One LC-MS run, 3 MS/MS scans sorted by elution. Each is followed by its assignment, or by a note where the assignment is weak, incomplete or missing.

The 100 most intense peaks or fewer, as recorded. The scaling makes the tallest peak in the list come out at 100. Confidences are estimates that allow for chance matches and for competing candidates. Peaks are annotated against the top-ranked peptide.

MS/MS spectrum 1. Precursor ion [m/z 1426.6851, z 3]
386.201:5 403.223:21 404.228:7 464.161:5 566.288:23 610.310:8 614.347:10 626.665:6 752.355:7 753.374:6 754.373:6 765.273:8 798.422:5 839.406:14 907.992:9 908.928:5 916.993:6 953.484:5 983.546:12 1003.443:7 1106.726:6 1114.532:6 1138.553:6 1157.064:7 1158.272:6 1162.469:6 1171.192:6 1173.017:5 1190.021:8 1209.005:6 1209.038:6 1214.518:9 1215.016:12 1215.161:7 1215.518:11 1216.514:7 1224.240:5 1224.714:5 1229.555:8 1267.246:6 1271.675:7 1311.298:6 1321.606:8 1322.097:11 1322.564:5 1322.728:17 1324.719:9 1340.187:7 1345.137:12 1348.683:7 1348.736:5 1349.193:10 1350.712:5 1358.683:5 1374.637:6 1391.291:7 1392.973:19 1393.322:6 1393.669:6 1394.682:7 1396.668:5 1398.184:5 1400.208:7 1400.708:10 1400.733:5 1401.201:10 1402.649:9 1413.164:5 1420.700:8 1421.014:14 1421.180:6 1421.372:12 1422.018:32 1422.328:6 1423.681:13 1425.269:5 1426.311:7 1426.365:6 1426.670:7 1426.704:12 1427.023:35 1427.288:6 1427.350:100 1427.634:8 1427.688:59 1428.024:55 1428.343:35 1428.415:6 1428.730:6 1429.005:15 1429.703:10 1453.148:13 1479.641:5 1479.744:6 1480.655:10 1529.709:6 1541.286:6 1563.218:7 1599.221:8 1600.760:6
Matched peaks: no ion series assigned
Peptide candidates: none found

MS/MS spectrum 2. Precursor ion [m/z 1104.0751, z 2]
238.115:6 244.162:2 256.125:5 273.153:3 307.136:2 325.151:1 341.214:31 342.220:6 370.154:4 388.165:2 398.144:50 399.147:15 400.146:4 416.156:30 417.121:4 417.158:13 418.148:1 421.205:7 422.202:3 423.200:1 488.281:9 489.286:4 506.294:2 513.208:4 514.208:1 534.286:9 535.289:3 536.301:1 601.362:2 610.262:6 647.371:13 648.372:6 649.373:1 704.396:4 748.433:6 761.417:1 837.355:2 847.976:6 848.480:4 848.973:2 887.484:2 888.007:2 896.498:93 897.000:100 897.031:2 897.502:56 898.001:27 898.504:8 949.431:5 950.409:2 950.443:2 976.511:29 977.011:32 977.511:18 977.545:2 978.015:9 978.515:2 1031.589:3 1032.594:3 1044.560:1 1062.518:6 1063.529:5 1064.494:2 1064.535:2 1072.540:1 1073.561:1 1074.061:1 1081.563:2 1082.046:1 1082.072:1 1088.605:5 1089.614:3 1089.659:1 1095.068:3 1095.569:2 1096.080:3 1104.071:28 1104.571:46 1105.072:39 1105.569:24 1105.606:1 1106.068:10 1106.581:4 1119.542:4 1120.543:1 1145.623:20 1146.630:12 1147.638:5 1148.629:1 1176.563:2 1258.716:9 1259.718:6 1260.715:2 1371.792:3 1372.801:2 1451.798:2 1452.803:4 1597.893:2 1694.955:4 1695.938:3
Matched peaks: no ion series assigned
Peptide candidates: no peptide assigned

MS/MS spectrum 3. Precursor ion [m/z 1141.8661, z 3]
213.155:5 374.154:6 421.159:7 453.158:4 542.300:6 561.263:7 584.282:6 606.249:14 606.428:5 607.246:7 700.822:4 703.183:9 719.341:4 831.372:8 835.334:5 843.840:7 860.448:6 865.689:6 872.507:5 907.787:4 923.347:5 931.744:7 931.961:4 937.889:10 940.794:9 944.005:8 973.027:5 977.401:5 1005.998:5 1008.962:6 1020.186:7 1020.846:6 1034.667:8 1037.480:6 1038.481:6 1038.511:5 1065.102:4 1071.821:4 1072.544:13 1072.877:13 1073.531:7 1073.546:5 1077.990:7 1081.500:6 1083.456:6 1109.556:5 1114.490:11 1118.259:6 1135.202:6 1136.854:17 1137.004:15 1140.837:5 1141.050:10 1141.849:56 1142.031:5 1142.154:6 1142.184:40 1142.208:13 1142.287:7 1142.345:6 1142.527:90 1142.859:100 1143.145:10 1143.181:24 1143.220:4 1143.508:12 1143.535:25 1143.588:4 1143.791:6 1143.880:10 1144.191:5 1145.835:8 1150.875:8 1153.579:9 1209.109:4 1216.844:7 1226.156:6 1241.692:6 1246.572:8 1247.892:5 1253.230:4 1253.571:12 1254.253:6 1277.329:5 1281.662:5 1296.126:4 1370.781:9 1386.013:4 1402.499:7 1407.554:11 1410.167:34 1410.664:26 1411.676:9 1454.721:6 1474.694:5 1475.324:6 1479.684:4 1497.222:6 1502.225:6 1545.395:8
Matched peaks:
* 1454.721 = y12
* 1502.225 = y25++
* 606.249 = b6
* 719.341 = y12-NH3++
Peptide candidates:
* FSDAGQPMSFVLEFHFEPNEYFTNEVLTK | 55%
* other | 45%

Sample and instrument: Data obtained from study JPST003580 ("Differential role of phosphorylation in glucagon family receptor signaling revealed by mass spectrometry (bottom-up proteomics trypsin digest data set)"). This one is from Homo sapiens. The sample: strain: FreeStyle 293-F; material: cells; treatment: GIP (1-42); dose: 1 µM; time: 10 min. The proteins were cleaved with trypsin.